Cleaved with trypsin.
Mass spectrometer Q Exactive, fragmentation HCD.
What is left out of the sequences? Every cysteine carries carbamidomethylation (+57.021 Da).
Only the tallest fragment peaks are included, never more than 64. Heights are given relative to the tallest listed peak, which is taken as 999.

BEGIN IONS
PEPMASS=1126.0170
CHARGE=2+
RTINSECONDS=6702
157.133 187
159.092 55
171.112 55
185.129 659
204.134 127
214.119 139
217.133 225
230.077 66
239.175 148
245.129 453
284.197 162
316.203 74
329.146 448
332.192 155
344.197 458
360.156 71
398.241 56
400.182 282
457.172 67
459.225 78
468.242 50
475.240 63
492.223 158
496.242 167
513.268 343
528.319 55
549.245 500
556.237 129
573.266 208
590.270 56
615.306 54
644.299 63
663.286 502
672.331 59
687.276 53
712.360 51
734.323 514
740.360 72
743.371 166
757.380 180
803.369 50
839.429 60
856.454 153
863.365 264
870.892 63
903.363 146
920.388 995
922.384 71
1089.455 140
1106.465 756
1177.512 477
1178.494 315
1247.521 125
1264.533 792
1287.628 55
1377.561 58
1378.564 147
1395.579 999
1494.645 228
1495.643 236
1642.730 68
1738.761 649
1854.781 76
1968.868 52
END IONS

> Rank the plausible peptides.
{"IAVNDPFVMSAWGEANGCQGK": "99%"}

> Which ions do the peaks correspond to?
1395.579 (y13); 920.388 (y9); 1264.533 (y12); 1106.465 (y10); 185.129 (b2); 1738.761 (y16); 734.323 (y7); 663.286 (y6); 549.245 (y5); 1177.512 (y11); 344.197 (int(PFV)); 245.129 (int(PF)); 329.146 (int(VND)); 513.268 (b5); 400.182 (int(AVND)); 863.365 (y8); 1495.643 (y14 13C); 1494.645 (y14); 217.133 (int(PF-CO)); 157.133 (a2); 757.380 (b7); 496.242 (b5-NH3); 284.197 (b3); 492.223 (y4); 332.192 (y3); 856.454 (b8); 1378.564 (y13-NH3); 903.363 (y9-NH3); 214.119 (int(VN)); 204.134 (y2); 1247.521 (y12-NH3); 459.225 (int(DPFV)); 740.360 (b7-NH3); 360.156 (int(DPF)); 230.077 (int(ND)); 475.240 (int(PFVM)); 839.429 (b8-NH3); 1377.561 (y13-H2O); 398.241 (b4); 171.112 (int(AV)); 159.092 (immonium W)

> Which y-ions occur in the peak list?
y2, y3, y4, y5, y6, y7, y8, y9, y10, y11, y12, y13, y14 and y16.

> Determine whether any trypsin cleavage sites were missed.
None were missed.

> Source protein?
Peroxiredoxin-5 (NEMVEDRAFT_v1g211830, A7SG98), residues 73 to 93.

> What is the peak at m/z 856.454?
The peak at m/z 856.454 is the ion b8, which here means the first 8 residues (IAVNDPFV), charge 1+.